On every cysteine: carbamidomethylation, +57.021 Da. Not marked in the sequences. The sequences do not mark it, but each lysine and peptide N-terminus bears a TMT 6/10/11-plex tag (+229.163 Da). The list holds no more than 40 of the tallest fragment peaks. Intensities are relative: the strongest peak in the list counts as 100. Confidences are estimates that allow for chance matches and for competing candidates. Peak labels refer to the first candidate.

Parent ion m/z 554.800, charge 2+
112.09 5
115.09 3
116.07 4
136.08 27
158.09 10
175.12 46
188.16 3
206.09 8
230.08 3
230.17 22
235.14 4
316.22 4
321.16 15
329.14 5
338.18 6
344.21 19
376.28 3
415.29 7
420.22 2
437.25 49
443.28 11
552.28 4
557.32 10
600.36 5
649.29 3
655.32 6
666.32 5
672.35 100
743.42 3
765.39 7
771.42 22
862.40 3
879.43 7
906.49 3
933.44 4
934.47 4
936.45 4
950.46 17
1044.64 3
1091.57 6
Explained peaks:
y1	175.12
y2	338.18
y3	437.25
y4	552.28
y5	666.32
y6	765.39
b1	344.21
b2	443.28
b3	557.32
b4	672.35
b5	771.42
y1-NH3	158.09
y2-NH3	321.16
y3-NH3	420.22
y5-NH3	649.29
b4-NH3	655.32
a1	316.22
a2	415.29
a5	743.42
int(ND)	230.08
int(VND)	329.14
immonium R-NH3	112.09
immonium Y	136.08
intact tag	230.17
First choice: NVNDVYR - 99%
Modifications: only the fixed ones | Molecular formula: C45[13C]4H78N13[15N]O15 | Intensity explained: 83% | Bonds covered: 6 of 6

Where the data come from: The sample comes from Staphylococcus aureus. Sample conditions: tmt mix: ticagrelor doses and temperatures (2D thermal proteome profiling). The protease here was trypsin. Spectra were acquired on Q Exactive.